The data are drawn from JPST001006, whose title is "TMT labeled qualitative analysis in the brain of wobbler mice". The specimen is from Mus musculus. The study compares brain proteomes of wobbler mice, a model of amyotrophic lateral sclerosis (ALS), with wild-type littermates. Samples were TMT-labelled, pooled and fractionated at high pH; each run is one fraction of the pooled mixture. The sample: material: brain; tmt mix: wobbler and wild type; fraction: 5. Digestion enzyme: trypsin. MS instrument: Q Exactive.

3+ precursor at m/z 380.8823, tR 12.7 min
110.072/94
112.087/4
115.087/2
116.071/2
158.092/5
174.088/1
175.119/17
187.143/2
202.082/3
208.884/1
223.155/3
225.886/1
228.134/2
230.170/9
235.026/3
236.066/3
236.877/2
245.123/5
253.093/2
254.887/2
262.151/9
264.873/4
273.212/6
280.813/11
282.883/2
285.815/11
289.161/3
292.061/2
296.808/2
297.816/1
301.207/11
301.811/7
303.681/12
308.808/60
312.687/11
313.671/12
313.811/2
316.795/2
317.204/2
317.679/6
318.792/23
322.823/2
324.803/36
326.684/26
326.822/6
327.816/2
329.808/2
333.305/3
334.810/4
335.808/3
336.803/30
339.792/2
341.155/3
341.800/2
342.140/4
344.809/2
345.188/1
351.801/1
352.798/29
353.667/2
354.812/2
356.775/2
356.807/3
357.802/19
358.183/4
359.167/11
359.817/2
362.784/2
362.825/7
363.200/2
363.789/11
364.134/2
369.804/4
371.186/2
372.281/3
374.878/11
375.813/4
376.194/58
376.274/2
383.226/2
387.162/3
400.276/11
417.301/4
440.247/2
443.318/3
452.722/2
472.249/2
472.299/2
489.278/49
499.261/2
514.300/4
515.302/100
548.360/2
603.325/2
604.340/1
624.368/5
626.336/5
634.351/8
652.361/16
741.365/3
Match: [TMT6plex]-AVDHINSR, firm
Precursor error: +0.1 ppm
Intensity explained: 57%
Bond coverage: 7 of 7
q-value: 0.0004
Protein: Gamma-enolase (Eno2, P17183)
Position in protein: 65-72
Order taken from the database: none
Annotated peaks: y1 175.119, y2 262.151, y3 376.194, y4 489.278, y5 626.336, y5 2+ 313.671, y6 741.365, y6 2+ 371.186, y7 3+ 280.813, b1 301.207, b2 400.276, b3 515.302, b4 652.361, b4 2+ 326.684, b5 2+ 383.226, b6 2+ 440.247, y1-NH3 158.092, y2-NH3 245.123, y3-H2O 358.183, y3-NH3 359.167, y4-NH3 472.249, b4-H2O 634.351, b4-H2O 2+ 317.679, a1 273.212, a2 372.281, a4 624.368, prec-H2O 3+ 374.878, int(NS-CO) 174.088, int(NS) 202.082, int(IN) 228.134, int(DH) 253.093, Imm-H 110.072, Imm-R-NH3 112.087, tag ion 230.170